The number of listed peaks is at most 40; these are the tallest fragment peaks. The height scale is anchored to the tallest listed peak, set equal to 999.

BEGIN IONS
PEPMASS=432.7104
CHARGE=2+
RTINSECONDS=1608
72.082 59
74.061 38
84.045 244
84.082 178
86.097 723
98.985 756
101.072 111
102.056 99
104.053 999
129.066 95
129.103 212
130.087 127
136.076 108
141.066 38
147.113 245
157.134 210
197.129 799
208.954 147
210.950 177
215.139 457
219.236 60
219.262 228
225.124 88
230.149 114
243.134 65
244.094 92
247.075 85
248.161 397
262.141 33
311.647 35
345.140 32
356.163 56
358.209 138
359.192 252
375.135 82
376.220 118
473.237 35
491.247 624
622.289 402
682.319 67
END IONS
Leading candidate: ELMDQTK (probable) / EIMDQTK (outside chance)
Modifications: none | Matched intensity: 69% | Residues whose order the peaks leave open: E1-L2
Peak annotations, assuming the first: 147.113 is y1; 248.161 is y2; 376.220 is y3; 491.247 is y4; 622.289 is y5; 311.647 is y5++; 243.134 is b2; 129.103 is y1-H2O; 130.087 is y1-NH3; 230.149 is y2-H2O; 358.209 is y3-H2O; 359.192 is y3-NH3; 473.237 is y4-H2O; 225.124 is b2-H2O; 356.163 is b3-H2O; 102.056 is a1; 215.139 is a2; 244.094 is internal-DQ; 247.075 is internal-MD; 345.140 is internal-DQT; 375.135 is internal-MDQ; 74.061 is imm. T; 84.045 is imm. E-H2O; 84.082 is imm. K-NH3; 86.097 is imm. L/I; 101.072 is imm. Q; 104.053 is imm. M

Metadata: The sample analysed here came from Drosophila melanogaster. Experimental condition: material: flight muscle. Digestion enzyme: trypsin. Which instrument and fragmentation? Q Exactive HF and HCD.